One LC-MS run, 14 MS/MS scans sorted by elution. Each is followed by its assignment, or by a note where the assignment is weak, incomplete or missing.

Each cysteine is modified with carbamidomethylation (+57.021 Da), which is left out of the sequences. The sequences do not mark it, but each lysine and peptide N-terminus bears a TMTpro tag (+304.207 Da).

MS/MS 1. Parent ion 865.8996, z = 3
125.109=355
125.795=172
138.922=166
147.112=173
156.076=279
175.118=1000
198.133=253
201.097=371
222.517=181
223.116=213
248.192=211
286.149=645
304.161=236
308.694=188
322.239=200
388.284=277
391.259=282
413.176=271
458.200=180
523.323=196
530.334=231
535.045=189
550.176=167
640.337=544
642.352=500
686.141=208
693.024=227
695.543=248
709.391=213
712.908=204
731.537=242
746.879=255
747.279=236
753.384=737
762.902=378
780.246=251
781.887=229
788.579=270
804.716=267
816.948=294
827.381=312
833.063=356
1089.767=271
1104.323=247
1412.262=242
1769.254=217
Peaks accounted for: no ion series assigned
Interpretation: no reliable match

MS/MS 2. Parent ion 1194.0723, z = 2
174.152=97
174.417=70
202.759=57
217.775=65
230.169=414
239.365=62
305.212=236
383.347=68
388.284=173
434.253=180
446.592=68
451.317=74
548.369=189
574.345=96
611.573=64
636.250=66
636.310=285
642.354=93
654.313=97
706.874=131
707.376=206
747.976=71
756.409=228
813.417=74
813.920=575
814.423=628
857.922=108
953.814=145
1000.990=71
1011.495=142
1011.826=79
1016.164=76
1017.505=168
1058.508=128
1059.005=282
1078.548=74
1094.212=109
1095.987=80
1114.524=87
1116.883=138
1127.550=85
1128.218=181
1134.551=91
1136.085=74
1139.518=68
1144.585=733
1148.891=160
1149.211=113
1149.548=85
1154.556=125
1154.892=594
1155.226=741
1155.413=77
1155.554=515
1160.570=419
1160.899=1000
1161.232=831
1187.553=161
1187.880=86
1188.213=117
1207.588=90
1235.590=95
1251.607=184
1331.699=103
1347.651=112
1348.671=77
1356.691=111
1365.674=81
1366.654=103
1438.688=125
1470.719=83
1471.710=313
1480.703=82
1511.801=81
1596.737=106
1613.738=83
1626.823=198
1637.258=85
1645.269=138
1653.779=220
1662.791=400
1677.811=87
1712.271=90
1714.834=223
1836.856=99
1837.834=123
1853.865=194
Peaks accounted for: no ion series assigned
Interpretation: not identified

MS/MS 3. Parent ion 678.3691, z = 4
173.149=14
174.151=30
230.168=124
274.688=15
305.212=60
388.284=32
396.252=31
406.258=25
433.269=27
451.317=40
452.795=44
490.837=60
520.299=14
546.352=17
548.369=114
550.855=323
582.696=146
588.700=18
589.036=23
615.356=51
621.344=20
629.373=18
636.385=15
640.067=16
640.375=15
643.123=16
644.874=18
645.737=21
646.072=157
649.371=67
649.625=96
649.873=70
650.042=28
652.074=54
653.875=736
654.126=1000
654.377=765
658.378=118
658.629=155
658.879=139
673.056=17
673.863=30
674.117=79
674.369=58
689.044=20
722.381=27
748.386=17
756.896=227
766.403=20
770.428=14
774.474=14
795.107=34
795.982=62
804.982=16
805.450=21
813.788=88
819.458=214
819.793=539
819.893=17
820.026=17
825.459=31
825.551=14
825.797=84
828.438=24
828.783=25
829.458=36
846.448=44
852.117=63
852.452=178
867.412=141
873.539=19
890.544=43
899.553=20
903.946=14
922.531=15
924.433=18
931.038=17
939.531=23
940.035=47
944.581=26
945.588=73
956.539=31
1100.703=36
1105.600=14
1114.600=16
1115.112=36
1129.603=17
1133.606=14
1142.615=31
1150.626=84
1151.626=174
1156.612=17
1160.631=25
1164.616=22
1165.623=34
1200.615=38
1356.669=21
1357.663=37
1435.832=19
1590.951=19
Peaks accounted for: no ion series assigned
Interpretation: none found

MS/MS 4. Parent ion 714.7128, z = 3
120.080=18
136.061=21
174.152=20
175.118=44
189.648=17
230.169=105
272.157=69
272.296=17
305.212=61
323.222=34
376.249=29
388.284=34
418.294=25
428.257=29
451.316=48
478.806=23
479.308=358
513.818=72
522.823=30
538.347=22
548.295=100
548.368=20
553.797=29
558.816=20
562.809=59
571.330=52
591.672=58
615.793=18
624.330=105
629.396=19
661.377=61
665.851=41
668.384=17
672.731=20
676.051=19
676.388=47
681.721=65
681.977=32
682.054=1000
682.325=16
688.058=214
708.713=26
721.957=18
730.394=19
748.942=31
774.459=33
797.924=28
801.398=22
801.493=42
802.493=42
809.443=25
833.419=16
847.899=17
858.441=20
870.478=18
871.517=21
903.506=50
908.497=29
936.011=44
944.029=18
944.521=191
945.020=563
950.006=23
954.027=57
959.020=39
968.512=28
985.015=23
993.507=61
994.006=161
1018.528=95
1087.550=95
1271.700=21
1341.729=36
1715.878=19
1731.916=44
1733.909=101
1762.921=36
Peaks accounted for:
y1	175.12
intact tag	305.21
b2	548.30
y7-H2O^2	553.80
b3	661.38
p-H2O^3	708.71
b4	774.46
y11^2	797.92
b6	1018.53
b7-H2O	1087.55
Interpretation: ENIIDESGM(ox)PKER - 40%

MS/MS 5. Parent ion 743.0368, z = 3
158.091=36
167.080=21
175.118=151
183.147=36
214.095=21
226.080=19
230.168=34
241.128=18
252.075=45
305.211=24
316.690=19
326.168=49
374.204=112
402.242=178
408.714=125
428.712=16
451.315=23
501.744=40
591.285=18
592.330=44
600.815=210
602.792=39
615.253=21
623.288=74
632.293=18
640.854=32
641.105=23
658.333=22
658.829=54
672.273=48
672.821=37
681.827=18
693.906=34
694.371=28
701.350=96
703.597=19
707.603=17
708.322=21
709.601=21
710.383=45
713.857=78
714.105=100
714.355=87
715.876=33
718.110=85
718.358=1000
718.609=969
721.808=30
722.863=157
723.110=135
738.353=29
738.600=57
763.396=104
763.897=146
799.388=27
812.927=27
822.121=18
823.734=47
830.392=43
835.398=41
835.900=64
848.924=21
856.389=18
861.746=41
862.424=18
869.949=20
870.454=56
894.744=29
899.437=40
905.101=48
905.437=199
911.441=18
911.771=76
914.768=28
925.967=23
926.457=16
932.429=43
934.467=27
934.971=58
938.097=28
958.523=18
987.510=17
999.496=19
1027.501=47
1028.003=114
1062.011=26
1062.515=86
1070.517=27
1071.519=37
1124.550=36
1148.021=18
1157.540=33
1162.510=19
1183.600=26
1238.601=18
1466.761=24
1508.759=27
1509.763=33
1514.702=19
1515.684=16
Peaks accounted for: no ion series assigned
Interpretation: none found

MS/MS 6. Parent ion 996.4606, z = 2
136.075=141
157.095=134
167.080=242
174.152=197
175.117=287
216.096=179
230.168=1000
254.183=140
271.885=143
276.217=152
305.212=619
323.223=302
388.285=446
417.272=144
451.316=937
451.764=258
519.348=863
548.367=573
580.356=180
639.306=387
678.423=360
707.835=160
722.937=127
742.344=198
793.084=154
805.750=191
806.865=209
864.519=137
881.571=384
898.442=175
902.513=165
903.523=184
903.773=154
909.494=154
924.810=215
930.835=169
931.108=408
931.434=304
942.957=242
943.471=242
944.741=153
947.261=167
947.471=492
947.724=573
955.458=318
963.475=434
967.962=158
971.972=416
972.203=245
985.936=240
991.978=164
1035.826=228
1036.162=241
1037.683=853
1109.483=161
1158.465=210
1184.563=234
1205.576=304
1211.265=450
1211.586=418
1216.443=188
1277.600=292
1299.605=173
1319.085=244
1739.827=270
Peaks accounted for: no ion series assigned
Interpretation: no reliable match

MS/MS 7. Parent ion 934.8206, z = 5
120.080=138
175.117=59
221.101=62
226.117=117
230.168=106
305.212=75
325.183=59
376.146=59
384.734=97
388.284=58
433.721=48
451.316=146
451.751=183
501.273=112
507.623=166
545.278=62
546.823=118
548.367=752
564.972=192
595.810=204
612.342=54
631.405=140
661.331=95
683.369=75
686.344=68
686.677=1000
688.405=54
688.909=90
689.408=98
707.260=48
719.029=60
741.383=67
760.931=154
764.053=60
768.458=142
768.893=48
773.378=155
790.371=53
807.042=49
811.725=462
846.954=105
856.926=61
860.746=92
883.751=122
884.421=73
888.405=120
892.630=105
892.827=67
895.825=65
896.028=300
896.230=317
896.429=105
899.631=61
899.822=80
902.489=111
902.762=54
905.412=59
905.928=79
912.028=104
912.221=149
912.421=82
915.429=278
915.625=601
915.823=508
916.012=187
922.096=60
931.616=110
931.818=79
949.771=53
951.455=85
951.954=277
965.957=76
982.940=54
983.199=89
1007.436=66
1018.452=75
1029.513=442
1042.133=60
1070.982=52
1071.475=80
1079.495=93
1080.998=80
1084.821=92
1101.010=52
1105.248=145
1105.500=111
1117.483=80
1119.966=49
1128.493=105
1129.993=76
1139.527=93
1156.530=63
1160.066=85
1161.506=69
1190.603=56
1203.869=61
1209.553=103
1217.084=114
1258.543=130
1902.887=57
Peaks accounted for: no ion series assigned
Interpretation: unknown

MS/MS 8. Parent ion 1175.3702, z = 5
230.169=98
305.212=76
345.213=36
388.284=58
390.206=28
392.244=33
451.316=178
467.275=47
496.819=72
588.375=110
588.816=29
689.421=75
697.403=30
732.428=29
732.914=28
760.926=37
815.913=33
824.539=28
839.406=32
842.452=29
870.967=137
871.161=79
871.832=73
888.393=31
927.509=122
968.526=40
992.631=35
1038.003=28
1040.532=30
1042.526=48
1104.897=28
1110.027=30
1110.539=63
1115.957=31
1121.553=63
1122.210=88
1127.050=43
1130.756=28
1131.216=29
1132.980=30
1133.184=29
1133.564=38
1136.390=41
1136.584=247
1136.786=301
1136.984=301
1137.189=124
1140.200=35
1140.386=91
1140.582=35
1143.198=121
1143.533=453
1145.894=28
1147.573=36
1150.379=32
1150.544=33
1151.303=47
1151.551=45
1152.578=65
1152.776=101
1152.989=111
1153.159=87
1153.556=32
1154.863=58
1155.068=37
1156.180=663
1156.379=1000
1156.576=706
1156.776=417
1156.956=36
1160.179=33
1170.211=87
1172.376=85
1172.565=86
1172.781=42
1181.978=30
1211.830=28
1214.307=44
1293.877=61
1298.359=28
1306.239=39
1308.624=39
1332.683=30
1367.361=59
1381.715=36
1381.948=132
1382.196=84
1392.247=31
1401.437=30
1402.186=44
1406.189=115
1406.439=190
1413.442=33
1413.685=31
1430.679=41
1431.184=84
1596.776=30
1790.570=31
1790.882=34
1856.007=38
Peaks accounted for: no ion series assigned
Interpretation: not identified

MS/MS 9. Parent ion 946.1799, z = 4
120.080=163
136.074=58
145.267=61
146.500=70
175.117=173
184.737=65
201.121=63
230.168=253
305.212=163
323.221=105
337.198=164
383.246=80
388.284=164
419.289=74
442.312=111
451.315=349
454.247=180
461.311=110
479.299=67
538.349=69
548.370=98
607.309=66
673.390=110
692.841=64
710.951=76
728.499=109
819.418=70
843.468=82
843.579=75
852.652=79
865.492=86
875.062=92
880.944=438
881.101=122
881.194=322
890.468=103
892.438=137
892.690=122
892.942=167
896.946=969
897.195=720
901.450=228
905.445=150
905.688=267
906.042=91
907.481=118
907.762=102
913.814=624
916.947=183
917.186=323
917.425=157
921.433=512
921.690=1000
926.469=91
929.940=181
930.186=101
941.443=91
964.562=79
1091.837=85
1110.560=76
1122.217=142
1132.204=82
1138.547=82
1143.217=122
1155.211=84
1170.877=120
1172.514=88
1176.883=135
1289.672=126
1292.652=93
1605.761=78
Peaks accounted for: no ion series assigned
Interpretation: no reliable match

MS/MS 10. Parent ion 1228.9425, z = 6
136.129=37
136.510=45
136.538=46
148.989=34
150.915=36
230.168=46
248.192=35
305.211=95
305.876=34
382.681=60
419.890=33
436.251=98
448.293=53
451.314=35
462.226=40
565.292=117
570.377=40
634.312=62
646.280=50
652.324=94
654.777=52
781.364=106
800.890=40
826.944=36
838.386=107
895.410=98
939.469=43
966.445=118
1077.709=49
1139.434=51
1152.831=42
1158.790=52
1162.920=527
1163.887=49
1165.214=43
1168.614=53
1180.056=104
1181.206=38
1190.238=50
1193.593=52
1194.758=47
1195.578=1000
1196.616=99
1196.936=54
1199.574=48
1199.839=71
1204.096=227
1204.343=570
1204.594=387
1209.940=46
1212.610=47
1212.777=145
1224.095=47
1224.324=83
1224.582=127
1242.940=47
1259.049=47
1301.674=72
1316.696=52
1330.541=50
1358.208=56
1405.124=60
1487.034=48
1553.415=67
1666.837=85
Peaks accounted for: no ion series assigned
Interpretation: unidentified

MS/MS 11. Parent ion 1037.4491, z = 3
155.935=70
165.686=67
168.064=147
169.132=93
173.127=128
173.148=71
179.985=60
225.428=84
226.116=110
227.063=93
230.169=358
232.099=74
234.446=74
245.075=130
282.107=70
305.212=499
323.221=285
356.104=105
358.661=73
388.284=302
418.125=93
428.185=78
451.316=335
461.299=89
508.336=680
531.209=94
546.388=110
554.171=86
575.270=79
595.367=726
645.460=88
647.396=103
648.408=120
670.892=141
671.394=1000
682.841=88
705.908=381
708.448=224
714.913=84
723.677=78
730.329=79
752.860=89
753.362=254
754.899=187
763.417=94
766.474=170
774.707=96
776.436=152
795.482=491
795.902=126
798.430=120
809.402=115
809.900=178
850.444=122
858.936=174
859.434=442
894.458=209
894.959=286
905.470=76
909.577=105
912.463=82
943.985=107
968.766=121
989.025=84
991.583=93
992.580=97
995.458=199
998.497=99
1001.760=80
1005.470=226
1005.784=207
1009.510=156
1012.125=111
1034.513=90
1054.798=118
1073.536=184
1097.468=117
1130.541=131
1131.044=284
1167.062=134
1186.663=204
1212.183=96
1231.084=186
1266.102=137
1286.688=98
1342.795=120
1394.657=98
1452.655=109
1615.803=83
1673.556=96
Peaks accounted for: no ion series assigned
Interpretation: unidentified

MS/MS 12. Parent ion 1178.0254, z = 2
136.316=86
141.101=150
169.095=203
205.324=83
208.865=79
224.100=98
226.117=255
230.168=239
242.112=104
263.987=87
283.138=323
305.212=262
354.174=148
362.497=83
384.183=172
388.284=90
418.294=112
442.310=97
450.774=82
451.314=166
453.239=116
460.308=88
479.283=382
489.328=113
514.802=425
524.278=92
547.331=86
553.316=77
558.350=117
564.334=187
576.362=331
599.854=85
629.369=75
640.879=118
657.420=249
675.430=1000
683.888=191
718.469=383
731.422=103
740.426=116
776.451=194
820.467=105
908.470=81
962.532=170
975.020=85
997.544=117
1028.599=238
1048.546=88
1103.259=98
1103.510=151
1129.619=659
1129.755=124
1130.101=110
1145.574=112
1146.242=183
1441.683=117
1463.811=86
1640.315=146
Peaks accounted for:
intact tag	305.21
b1	418.29
b2	489.33
b3-H2O	558.35
b3	576.36
b8	1103.51
b11	1441.68
Interpretation: LASS(ph)TDGSLQPFGDS(ph)PRR - 15%; else LASST(ph)DGSLQPFGDS(ph)PRR - 15%

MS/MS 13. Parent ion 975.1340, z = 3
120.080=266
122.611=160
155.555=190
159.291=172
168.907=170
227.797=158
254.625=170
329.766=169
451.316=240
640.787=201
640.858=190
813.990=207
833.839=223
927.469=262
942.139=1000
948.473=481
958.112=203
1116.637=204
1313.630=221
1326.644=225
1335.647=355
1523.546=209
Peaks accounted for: no ion series assigned
Interpretation: no reliable match

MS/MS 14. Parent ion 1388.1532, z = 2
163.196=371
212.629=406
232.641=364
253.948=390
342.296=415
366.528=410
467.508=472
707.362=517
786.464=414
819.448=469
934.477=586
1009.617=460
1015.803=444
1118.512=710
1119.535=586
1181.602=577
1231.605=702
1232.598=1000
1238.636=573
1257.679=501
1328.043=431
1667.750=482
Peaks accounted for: no ion series assigned
Interpretation: none found

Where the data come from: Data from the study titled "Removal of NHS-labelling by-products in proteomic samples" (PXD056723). The study's record names Homo sapiens and Bos taurus. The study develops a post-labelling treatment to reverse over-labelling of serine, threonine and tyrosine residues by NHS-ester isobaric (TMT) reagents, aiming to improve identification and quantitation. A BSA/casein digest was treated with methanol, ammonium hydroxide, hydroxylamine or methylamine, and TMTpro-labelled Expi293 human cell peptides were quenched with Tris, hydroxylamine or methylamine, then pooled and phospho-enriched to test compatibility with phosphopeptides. Sample details: strain: Expi293; material: cell line tryptic peptides; treatment: pooled quench conditions; extract: phosphopeptide enriched (Zr IMAC); pooled channels: Tris, hydroxylamine, methylamine quench. For digestion, trypsin was used. The measurements used Orbitrap Ascend as the mass spectrometer and HCD for fragmentation.